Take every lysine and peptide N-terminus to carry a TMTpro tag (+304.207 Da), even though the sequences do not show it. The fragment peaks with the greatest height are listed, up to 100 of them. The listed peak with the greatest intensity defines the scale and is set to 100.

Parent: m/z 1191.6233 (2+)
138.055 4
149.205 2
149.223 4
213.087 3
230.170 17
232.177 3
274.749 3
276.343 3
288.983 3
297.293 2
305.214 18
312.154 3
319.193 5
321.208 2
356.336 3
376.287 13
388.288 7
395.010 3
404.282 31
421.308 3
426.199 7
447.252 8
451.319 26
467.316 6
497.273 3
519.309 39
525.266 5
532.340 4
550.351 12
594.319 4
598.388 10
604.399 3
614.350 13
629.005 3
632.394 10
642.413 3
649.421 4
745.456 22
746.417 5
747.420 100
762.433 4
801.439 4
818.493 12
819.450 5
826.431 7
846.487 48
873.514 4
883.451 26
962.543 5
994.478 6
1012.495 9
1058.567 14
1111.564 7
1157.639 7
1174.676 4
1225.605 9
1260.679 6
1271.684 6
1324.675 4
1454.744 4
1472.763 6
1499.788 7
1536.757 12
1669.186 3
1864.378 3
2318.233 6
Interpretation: VDIDVPDVNVEGPDM(diox)K (prob. 0.90)
Mods: dioxidation on M15; Share of listed intensity explained: 69%; From protein: AHNAK nucleoprotein (Ahnak, E9Q616); Location: 4594-4609; Organism: Mus musculus; Precursor neutral mass: 2381.232 Da; Order taken from the database: P6-D7, P13-D14
Labelled peaks: [(213.09, "int. PD"), (305.21, "tag ion"), (312.15, "int. DVP"), (376.29, "a1"), (404.28, "b1"), (426.20, "int. PDVN"), (451.32, "y1"), (519.31, "b2"), (525.27, "int. PDVNV"), (604.40, "a3"), (614.35, "y2"), (632.39, "b3"), (747.42, "b4"), (818.49, "a5"), (826.43, "y4"), (846.49, "b5"), (883.45, "y5"), (994.48, "y6-H2O"), (1012.50, "y6"), (1058.57, "b7"), (1111.56, "y7"), (1157.64, "b8"), (1225.61, "y8"), (1271.68, "b9"), (1324.68, "y9"), (1499.79, "b11"), (1536.76, "y11")]

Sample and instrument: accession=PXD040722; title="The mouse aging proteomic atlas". The sample originates from Mus musculus. Recorded for this sample: strain: C57BL/6J; genotype: wild type; mixed in run: ages 6, 15, 24 and 30 months. The protease used was trypsin. The instrument in this experiment was Orbitrap Fusion Lumos.